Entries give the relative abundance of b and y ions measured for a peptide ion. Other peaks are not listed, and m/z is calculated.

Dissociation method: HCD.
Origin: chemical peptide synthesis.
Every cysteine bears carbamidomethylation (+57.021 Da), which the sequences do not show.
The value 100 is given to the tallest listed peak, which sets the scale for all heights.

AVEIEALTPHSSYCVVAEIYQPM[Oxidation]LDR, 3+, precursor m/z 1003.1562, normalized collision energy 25
	300.155 : 6 [b3]
	613.319 : 10 [b6]
	647.318 : 87 [y5]
	726.403 : 21 [b7]
	775.377 : 42 [y6]
	779.864 : 30 [b14(2+)]
	827.451 : 13 [b8]
	829.398 : 9 [b15(2+)]
	878.932 : 36 [b16(2+)]
	914.451 : 12 [b17(2+)]
	938.440 : 100 [y7]
	978.972 : 42 [b18(2+)]
	1051.524 : 24 [y8]
	1180.567 : 31 [y9]
	1233.593 : 9 [y21(2+)]
	1251.604 : 36 [y10]
	1350.672 : 8 [y11]
	1657.789 : 9 [b15]
	1756.857 : 8 [b16]

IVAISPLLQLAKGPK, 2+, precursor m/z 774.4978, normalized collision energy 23
	147.113 : 3 [y1]
	213.160 : 24 [b2]
	244.166 : 4 [y2]
	284.197 : 55 [b3]
	301.187 : 15 [y3]
	371.235 : 12 [y7(2+)]
	397.281 : 28 [b4]
	429.282 : 4 [y4]
	484.313 : 28 [b5]
	484.319 : 28 [y9(2+)]
	500.319 : 5 [y5]
	532.845 : 16 [y10(2+)]
	576.361 : 43 [y11(2+)]
	613.403 : 5 [y6]
	632.903 : 29 [y12(2+)]
	668.422 : 100 [y13(2+)]
	694.450 : 3 [b7]
	717.956 : 17 [y14(2+)]
	741.462 : 8 [y7]
	807.534 : 5 [b8]
	854.546 : 7 [y8]
	935.592 : 3 [b9]
	967.630 : 3 [y9]
	1048.677 : 2 [b10]
	1064.683 : 81 [y10]
	1119.714 : 4 [b11]
	1151.715 : 72 [y11]
	1247.809 : 4 [b12]
	1264.799 : 10 [y12]
	1335.836 : 19 [y13]

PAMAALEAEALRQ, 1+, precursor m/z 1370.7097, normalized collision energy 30
	169.097 : 4 [b2]
	300.138 : 8 [b3]
	303.178 : 9 [y2]
	371.175 : 17 [b4]
	416.262 : 9 [y3]
	442.212 : 33 [b5]
	487.299 : 65 [y4]
	555.296 : 28 [b6]
	616.341 : 5 [y5]
	684.339 : 30 [b7]
	687.378 : 100 [y6]
	755.376 : 27 [b8]
	816.421 : 6 [y7]
	884.418 : 28 [b9]
	929.505 : 8 [y8]
	955.455 : 32 [b10]
	1000.542 : 11 [y9]
	1068.539 : 13 [b11]
	1071.579 : 5 [y10]
	1202.620 : 5 [y11]
	1224.641 : 62 [b12]

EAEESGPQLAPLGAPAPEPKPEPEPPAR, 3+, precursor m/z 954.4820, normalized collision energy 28
	175.119 : 3 [y1]
	201.087 : 5 [b2]
	330.130 : 6 [b3]
	440.262 : 15 [y4]
	446.730 : 1 [y8(2+)]
	459.172 : 4 [b4]
	546.204 : 3 [b5]
	559.304 : 4 [y10(2+)]
	603.226 : 4 [b6]
	666.357 : 7 [y6]
	672.351 : 8 [y12(2+)]
	707.870 : 1 [y13(2+)]
	756.396 : 26 [y14(2+)]
	791.915 : 4 [y15(2+)]
	820.426 : 13 [y16(2+)]
	828.337 : 3 [b8]
	892.452 : 9 [y8]
	925.494 : 100 [y18(2+)]
	941.421 : 6 [b9]
	961.013 : 58 [y19(2+)]
	1012.458 : 8 [b10]
	1017.555 : 15 [y20(2+)]
	1081.584 : 2 [y21(2+)]
	1117.600 : 6 [y10]
	1130.110 : 18 [y22(2+)]
	1158.621 : 15 [y23(2+)]
	1202.137 : 11 [y24(2+)]
	1266.658 : 2 [y25(2+)]
	1308.645 : 2 [b26(2+)]
	1343.695 : 5 [y12]
	1511.785 : 9 [y14]
	1849.981 : 2 [y18]

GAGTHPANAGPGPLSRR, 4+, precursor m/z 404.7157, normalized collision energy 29
	129.066 : 10 [b2]
	175.119 : 16 [y1]
	261.127 : 4 [b6(2+)]
	261.493 : 3 [y7(3+)]
	314.698 : 4 [y5(2+)]
	343.209 : 4 [y6(2+)]
	391.735 : 17 [y7(2+)]
	398.223 : 10 [y12(3+)]
	420.246 : 13 [y8(2+)]
	443.909 : 11 [y13(3+)]
	455.764 : 8 [y9(2+)]
	496.599 : 25 [y15(3+)]
	512.786 : 8 [y10(2+)]
	520.278 : 3 [y16(3+)]
	548.305 : 10 [y11(2+)]
	596.831 : 100 [y12(2+)]
	665.360 : 5 [y13(2+)]

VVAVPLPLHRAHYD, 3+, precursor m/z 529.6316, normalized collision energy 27
	134.045 : 12 [y1]
	199.144 : 26 [b2]
	270.181 : 25 [b3]
	297.108 : 4 [y2]
	369.250 : 37 [b4]
	434.167 : 2 [y3]
	504.754 : 36 [y8(2+)]
	561.296 : 5 [y9(2+)]
	609.823 : 100 [y10(2+)]
	659.357 : 13 [y11(2+)]
	661.305 : 2 [y5]
	694.875 : 61 [y12(2+)]
	744.410 : 10 [y13(2+)]
	1008.501 : 15 [y8]
	1218.638 : 3 [y10]

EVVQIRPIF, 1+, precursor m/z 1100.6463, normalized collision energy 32
	229.118 : 30 [b2]
	328.187 : 23 [b3]
	376.223 : 25 [y3]
	456.245 : 47 [b4]
	532.324 : 13 [y4]
	569.329 : 13 [b5]
	645.408 : 10 [y5]
	725.430 : 100 [b6]
	872.535 : 5 [y7]
	935.567 : 31 [b8]
	971.604 : 30 [y8]

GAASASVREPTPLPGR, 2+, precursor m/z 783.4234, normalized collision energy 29
	175.119 : 58 [y1]
	200.103 : 9 [b3]
	287.135 : 12 [b4]
	329.193 : 48 [y3]
	539.330 : 24 [y5]
	683.875 : 9 [y13(2+)]
	700.374 : 15 [b8]
	737.430 : 100 [y7]
	829.416 : 59 [b9]
	866.473 : 33 [y8]
	1027.517 : 20 [b11]
	1237.654 : 84 [b13]
	1391.728 : 20 [b15]